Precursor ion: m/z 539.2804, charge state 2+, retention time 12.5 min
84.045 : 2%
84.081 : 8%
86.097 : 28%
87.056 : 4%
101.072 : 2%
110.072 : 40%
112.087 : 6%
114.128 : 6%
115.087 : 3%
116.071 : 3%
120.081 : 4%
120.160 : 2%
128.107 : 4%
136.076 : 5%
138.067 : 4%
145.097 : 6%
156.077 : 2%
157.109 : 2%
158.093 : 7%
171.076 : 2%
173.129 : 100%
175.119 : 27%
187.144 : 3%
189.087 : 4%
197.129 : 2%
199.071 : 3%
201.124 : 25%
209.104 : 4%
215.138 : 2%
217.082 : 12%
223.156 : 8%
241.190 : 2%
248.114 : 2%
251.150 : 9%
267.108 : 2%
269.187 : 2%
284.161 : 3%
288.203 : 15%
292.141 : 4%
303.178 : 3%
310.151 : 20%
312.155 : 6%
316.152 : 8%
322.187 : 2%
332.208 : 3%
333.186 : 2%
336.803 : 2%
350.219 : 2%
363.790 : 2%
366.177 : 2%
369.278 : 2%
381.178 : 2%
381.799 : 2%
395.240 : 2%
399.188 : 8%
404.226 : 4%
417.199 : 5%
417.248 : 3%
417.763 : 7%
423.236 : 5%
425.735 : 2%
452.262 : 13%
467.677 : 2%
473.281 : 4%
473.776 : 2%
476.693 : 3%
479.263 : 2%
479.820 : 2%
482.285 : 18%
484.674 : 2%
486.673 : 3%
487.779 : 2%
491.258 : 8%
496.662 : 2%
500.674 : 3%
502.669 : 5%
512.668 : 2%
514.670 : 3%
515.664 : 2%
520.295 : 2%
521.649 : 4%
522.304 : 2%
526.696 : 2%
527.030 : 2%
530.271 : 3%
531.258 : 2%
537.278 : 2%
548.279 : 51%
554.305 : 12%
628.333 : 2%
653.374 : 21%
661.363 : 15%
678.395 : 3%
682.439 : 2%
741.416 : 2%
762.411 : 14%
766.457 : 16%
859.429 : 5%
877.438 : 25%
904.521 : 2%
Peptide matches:
#1 SIDTLGSASAR (confidence 0.99)
Monoisotopic mass: 1076.5462 Da | Error: +0.0 ppm | Explained intensity: 51% | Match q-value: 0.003 | From protein: Acyl-CoA dehydrogenase family member 11 (Acad11, Q80XL6) | Position in protein: 693-703 | Protein's organism: Mus musculus | Observed mass: 1076.546 Da | Residues the ladder does not order: S1-I2, S9-A10
Labelled peaks:
| m/z | ion |
|---|---|
| 86.097 | immonium L/I |
| 112.087 | immonium R-NH3 |
| 157.109 | y1-H2O |
| 158.093 | y1-NH3 |
| 173.129 | a2 |
| 175.119 | y1 |
| 187.144 | internal TL-CO |
| 189.087 | internal DT-CO |
| 197.129 | internal TL-H2O |
| 199.071 | internal DT-H2O |
| 201.124 | b2 |
| 215.138 | internal TL |
| 217.082 | internal DT |
| 316.152 | b3 |
| 333.186 | y3 |
| 399.188 | b4-H2O |
| 404.226 | y4 |
| 417.199 | b4 |
| 491.258 | y5 |
| 530.271 | prec-H2O 2+ |
| 531.258 | y6-NH3 |
| 548.279 | y6 |
| 661.363 | y7 |
| 762.411 | y8 |
| 859.429 | y9-H2O |
| 877.438 | y9 |

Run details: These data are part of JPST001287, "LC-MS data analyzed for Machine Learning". The biological material was derived from Mus musculus. Recorded for this sample: strain: C57BL/6; material: liver; health: healthy adult male; extract: tryptic and Lys-C peptides; mix: light and heavy dimethyl-labelled liver digest 1:1. Digested with trypsin. The instrument in this experiment was Q Exactive.